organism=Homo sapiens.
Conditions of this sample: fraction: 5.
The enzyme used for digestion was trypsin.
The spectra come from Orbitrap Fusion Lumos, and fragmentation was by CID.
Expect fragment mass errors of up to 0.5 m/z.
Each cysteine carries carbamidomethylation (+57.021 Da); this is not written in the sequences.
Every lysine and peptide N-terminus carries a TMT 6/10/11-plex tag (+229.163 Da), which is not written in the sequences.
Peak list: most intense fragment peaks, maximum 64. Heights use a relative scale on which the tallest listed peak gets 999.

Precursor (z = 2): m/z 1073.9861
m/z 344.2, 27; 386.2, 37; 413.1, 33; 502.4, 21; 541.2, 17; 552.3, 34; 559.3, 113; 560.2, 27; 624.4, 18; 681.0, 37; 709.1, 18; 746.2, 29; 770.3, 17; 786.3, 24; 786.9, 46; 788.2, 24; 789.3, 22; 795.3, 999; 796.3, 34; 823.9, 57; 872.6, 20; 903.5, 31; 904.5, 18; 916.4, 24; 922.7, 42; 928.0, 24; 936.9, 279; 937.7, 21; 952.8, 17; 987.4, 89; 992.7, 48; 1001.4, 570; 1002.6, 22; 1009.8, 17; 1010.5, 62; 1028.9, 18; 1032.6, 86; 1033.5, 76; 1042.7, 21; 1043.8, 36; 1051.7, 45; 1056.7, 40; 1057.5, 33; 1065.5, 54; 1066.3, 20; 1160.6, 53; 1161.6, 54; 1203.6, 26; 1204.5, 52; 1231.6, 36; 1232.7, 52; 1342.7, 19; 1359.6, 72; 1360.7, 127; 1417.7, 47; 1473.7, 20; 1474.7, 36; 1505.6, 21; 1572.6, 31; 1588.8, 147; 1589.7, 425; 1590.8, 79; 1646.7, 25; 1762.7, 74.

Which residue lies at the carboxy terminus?
Q, that is, glutamine.

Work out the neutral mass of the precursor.
2145.958 Da [(m/z − 1.00728) × 2].

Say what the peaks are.
502.4,y4
559.3,y5 +G
788.2,y8 +GGD
916.4,y9 +Q
987.4,y10 +A
386.2,b1 +R
903.5,b5
1032.6,b6 +E
1160.6,b7 +Q
1231.6,b8 +A
1359.6,b9 +Q
1473.7,b11 +GG
1588.8,b12 +D
795.3,b12²⁺
936.9,b15²⁺ +GPE
1001.4,b16²⁺ +E
770.3,y8-H2O
1646.7,y15-H2O
1342.7,b9-NH3
560.2,y5 iso1
904.5,b5 iso1

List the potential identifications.
RPCPYEQAQGGDGPEEQ
Estimated confidence: secure
Next best: none

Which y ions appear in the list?
y4, y5, y8, y9 and y10.

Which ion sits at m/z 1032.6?
m/z 1032.6 represents b6, namely the first 6 residues (RPCPYE), charge 1+.